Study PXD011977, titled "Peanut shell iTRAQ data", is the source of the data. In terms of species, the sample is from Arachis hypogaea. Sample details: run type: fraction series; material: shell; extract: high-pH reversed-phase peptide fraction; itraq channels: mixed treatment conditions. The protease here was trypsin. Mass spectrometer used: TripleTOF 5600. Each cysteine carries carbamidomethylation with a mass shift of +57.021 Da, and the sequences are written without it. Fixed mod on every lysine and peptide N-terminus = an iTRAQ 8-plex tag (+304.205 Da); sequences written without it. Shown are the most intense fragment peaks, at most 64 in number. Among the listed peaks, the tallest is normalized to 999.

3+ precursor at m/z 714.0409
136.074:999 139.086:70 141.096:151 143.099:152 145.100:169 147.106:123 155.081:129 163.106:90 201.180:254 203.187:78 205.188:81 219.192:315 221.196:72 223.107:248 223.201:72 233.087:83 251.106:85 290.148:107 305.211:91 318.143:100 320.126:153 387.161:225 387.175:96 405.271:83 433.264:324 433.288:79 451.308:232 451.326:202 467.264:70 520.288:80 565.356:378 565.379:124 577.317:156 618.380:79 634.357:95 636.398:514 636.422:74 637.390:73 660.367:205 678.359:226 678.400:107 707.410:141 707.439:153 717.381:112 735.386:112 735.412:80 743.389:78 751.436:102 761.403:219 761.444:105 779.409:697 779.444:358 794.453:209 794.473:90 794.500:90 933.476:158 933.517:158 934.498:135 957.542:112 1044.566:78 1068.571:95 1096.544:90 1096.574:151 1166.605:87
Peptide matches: {"QSGTTPGYSYSAANK": "99%"}
PTMs: only the fixed ones; Formula: C79[13C]14H146N24[15N]2O31; Precursor error: -2.3 ppm; Backbone bonds with an ion: 13 of 14; Observed mass: 2139.101 Da
Explained peaks:
136.074  immonium Y
155.081  int PG
305.211  tag ion
318.143  int PGY
405.271  a1
433.264  b1
451.326  y1
520.288  b2
565.356  y2
577.317  b3
618.380  y3-H2O
636.398  y3
660.367  b4-H2O
678.359  b4
707.439  y4
761.403  b5-H2O
779.409  b5
794.473  y5
933.476  b7
957.542  y6
1044.566  y7
1096.544  b8